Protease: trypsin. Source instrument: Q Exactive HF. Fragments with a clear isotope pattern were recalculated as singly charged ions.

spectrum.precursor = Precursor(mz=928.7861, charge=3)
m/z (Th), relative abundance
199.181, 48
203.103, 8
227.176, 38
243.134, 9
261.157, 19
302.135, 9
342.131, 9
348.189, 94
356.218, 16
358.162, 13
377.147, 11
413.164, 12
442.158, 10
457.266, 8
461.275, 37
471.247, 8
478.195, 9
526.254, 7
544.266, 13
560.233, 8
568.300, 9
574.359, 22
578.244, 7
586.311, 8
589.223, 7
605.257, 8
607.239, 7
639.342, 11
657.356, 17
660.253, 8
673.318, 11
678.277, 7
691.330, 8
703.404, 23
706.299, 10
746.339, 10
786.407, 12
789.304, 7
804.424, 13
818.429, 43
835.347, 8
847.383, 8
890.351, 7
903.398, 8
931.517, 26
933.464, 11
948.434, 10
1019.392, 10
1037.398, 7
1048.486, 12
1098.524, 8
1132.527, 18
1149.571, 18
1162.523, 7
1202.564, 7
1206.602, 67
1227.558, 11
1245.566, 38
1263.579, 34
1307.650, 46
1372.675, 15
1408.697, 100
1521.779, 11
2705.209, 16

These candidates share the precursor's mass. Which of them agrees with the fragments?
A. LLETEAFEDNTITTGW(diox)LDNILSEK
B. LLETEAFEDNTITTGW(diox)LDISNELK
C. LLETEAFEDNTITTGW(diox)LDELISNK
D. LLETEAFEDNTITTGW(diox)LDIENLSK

Choose C, LLETEAFEDNTITTGW(diox)LDELISNK.

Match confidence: probable, 90%
Assignments: 199.181 -> a2, 203.103 -> int. TT, 227.176 -> b2, 243.134 -> int. LE, 261.157 -> y2, 302.135 -> int. TEA, 348.189 -> y3, 356.218 -> b3, 358.162 -> int. LDE, 377.147 -> int. TGW(diox), 457.266 -> b4, 461.275 -> y4, 471.247 -> int. LDEL, 478.195 -> int. TTGW(diox), 568.300 -> b5-18, 574.359 -> y5, 586.311 -> b5, 639.342 -> b6-18, 657.356 -> b6, 703.404 -> y6, 786.407 -> b7-18, 804.424 -> b7, 818.429 -> y7, 931.517 -> y8, 933.464 -> b8, 1048.486 -> b9, 1149.571 -> y9, 1162.523 -> b10, 1206.602 -> y10, 1245.566 -> b11-18, 1263.579 -> b11, 1307.650 -> y11, 1408.697 -> y12, 1521.779 -> y13